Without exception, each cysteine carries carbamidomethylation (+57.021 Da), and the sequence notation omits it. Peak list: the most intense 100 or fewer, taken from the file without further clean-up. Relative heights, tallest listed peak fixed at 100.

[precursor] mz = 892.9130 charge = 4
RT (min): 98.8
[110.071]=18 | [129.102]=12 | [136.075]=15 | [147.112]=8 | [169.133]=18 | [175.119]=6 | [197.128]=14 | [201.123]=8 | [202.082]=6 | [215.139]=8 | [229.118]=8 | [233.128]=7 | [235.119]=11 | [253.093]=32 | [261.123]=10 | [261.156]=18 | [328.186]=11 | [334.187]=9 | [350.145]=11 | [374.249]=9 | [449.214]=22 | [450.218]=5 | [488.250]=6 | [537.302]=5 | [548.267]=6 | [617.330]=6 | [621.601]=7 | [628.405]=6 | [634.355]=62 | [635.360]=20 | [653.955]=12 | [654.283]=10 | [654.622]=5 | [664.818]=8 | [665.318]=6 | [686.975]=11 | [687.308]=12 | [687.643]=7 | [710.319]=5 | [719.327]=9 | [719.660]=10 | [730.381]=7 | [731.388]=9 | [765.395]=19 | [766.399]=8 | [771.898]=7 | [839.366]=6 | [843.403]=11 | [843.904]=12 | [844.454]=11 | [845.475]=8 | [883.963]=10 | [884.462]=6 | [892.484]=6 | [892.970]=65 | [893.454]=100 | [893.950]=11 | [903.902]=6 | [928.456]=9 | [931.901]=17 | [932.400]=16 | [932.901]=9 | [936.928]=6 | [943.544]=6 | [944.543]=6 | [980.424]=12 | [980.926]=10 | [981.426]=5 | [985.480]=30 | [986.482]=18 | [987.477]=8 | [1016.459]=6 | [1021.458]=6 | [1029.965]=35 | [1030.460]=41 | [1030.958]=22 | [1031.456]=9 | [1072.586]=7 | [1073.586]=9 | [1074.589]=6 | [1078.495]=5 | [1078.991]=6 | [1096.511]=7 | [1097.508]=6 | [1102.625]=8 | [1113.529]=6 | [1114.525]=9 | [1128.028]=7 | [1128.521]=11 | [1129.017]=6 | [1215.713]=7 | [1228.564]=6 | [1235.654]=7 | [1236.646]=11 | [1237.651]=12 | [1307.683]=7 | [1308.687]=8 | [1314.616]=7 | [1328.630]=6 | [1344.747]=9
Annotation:
147.112	y1
261.156	y2
537.302	y4
634.355	y5
765.395	y6
928.456	y7
985.480	y8
1113.529	y9
1314.616	y11
197.128	b2
334.187	b3
449.214	b4
548.267	b14 3+
936.928	b16 2+
1029.965	b18 2+
686.975	b18 3+
1078.495	b19 2+
719.327	b19 3+
1128.028	b20 2+
1228.564	b22 2+
129.102	y1-H2O
617.330	y5-NH3
1096.511	y9-NH3
169.133	a2
202.082	internal SN
233.128	internal PY-CO
235.119	internal PH
253.093	internal HD
261.123	internal PY
350.145	internal PHD
488.250	internal PYLN
110.071	Imm-H
136.075	Imm-Y
450.218	b4 13C
635.360	y5 13C
687.308	b18 3+ 13C
687.643	b18 3+ 13C2
719.660	b19 3+ 13C
766.399	y6 13C
986.482	y8 13C
987.477	y8 13C2
1030.460	b18 2+ 13C
1030.958	b18 2+ 13C2
1031.456	b18 2+ 13C3
1078.991	b19 2+ 13C
1097.508	y9-NH3 13C
1128.521	b20 2+ 13C
1129.017	b20 2+ 13C2
Rank 1: VPHDPVALEEHFRDDDEGPVSNQGYMPYLNK
ID confidence: 0.99
Chemical formula: C157H230N42O52S
Calculated monoisotopic mass: 3567.6365 Da
Explained intensity: 52%

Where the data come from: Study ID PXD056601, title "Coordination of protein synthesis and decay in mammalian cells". Biological source: Mus musculus. The enzyme used for digestion was trypsin. The instrument was Orbitrap Exploris 480, and the fragmentation method was HCD.